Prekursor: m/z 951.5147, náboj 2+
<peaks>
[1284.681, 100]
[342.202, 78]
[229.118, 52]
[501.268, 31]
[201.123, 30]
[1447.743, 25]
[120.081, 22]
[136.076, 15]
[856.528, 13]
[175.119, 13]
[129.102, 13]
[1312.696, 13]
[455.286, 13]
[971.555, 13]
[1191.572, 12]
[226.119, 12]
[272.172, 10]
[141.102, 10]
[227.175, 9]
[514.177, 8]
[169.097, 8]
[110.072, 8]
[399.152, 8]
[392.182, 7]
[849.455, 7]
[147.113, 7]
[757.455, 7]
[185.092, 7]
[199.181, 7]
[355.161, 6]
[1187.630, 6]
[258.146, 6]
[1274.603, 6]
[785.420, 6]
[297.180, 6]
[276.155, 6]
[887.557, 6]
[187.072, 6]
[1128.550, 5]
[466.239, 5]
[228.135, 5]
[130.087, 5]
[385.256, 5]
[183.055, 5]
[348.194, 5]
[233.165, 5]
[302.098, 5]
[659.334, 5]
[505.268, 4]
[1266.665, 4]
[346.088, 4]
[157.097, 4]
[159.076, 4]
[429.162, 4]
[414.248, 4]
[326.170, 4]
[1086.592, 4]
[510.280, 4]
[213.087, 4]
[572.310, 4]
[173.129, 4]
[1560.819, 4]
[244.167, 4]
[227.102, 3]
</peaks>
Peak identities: imm Y at 136.076; y(1) at 175.119; int. IL-CO at 199.181; a(2) at 201.123; int. IL at 227.175; b(2) at 229.118; y(2) at 272.172; b(3) at 342.202; y(3) at 385.256; int. PTDD at 429.162; b(4) at 455.286; y(7) at 757.455; y(8) at 856.528; y(9) at 971.555; y(11) at 1187.630; y(12)-H2O at 1266.665; y(12) at 1284.681; y(13) at 1447.743; y(14) at 1560.819
Putative IDs:
#1 DILLYPTDDVSSVVLPR (99%)
Chemical formula: C86H140N20O28; Error: +0.1 ppm; Measured neutral mass: 1901.015 Da; Order not shown by the fragments: D1-I2, T7-D8, S11-V14

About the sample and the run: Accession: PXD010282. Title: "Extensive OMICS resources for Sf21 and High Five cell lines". Species in the dataset: Spodoptera frugiperda and Trichoplusia ni. Experimental condition: strain: Sf21; material: cells; extract: tryptic peptides, high pH reversed-phase prefractionated; method: MaxQuant Andromeda peak list, HCD FTMS. For digestion, trypsin was used. Processing: isotope clusters collapsed and converted to charge 1; other peaks left as measured.